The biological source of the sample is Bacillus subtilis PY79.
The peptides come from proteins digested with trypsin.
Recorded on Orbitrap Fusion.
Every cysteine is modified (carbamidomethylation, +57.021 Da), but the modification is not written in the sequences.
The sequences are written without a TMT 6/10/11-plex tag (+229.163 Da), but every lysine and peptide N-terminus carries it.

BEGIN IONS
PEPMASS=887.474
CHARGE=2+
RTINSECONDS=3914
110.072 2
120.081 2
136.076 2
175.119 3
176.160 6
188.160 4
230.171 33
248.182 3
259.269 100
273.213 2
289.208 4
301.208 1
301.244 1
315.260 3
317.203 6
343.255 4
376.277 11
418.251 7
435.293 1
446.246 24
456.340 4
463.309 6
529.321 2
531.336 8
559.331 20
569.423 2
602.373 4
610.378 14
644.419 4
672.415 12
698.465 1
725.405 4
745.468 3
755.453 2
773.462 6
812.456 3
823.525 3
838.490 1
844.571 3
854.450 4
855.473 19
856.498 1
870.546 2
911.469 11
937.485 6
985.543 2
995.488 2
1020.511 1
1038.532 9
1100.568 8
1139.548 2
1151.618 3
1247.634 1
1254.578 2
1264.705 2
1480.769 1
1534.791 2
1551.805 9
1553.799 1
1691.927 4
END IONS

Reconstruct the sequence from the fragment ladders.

Precursor: m/z 887.474; charge: 2+; neutral mass: 1772.933 Da.

y ions, from the C-terminus, starting at water plus a proton (19.018):
y1 376.277: +357.259 = K(+229.16)
y2 463.309: +87.032 = S
y3 610.378: +147.069 = F
y4 725.405: +115.027 = D
y5 854.450: +129.045 = E
From the last y ion up to MH+: 919.49 = an unread stretch

In the b series, reading runs from the N-terminus and begins at a proton (1.007):
b1 317.203: +316.196 = S with the terminal +229.16
b2 446.246: +129.043 = E
b3 559.331: +113.085 = L/I
b4 672.415: +113.084 = L/I
b5 773.462: +101.047 = T

Joining the ladders at b 773.462 and y 854.450: 147.04 = M(+15.99)

Matched peptide: SELLTM(ox)EDFSK. Calculated mass: 1772.927 Da. The steps do not tell L from I, so the letters chosen there are not shown by the ladders.

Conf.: 0.99
Explained peaks: y1+ (376.277), y2+ (463.309), y3+ (610.378), y4+ (725.405), y5+ (854.450), b1+ (317.203), b2+ (446.246), b3+ (559.331), b4+ (672.415), b5+ (773.462), y6-CH4SO+ (937.485), y7-CH4SO+ (1038.532), y8-CH4SO+ (1151.618), y9-CH4SO+ (1264.705), b5-H2O+ (755.453), b6-CH4SO+ (856.498), b7-CH4SO+ (985.543), b8-CH4SO+ (1100.568), b9-CH4SO+ (1247.634), a1+ (289.208), a2+ (418.251), a3+ (531.336), a4+ (644.419), a5+ (745.468), prec-CH4SO++ (855.473), imm(F) (120.081), tag ion (230.171)